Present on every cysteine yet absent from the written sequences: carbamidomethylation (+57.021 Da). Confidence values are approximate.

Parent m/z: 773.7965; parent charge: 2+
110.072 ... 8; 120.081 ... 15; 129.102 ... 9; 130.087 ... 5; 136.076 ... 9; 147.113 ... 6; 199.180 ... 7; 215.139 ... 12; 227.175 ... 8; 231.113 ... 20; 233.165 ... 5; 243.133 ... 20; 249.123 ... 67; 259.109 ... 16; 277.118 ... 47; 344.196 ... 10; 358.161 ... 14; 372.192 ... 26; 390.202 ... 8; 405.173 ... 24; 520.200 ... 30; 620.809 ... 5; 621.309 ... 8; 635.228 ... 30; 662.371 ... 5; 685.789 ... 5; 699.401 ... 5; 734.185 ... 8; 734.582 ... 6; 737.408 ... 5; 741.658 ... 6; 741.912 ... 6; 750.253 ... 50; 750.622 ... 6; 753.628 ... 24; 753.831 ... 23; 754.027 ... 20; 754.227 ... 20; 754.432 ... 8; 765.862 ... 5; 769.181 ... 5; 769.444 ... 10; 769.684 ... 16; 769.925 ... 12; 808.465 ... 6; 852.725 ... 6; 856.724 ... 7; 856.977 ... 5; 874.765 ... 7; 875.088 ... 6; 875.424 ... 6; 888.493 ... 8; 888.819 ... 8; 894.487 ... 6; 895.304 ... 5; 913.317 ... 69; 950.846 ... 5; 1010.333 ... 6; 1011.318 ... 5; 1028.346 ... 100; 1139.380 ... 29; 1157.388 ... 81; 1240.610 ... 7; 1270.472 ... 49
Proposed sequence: EFLEDYDDDRDD 99%
Calculated monoisotopic mass: 1545.5743 Da
Error: +2.7 ppm
Intensity explained: 66%
Cleavages seen: 8 of 11
Taxon: Homo sapiens
Fragment assignments: 405.173 -> y3, 520.200 -> y4, 635.228 -> y5, 750.253 -> y6, 913.317 -> y7, 1028.346 -> y8, 1157.388 -> y9, 1270.472 -> y10, 277.118 -> b2, 390.202 -> b3, 895.304 -> y7-H2O, 1010.333 -> y8-H2O, 1011.318 -> y8-NH3, 1139.380 -> y9-H2O, 259.109 -> b2-H2O, 372.192 -> b3-H2O, 249.123 -> a2, 215.139 -> LE-CO internal, 243.133 -> LE internal, 358.161 -> LED internal, 120.081 -> imm F, 136.076 -> imm Y

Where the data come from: This one is from Homo sapiens. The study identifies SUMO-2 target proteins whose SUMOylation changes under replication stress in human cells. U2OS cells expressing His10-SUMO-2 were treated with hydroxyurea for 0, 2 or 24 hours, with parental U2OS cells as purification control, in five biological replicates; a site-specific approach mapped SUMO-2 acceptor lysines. The sample: strain: U2OS; treatment: untreated; time: 0 h; extract: His10-SUMO-2 conjugate purification (denaturing). These are HCD spectra.